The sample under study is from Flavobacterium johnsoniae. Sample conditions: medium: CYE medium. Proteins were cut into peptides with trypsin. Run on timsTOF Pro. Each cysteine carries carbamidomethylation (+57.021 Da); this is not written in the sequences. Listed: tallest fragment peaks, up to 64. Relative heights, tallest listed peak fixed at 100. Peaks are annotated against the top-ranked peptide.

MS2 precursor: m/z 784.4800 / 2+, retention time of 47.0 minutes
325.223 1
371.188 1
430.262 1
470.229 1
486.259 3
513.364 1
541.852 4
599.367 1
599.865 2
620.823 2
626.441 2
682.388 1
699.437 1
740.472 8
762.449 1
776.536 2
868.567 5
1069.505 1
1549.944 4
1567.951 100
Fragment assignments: b5 at 486.259 | y10++ at 541.852 | y11++ at 599.367 | y5 at 626.441 | b7-H2O at 682.388 | y13++ at 699.437 | y7 at 740.472 | y8 at 868.567 | precursor at 1567.951
Match: VATVDTLKGGLKPIR, 0.90
PTMs: none
Calculated monoisotopic mass: 1566.9457 Da
Cleavages seen: 6 of 14
Observed mass: 1566.945 Da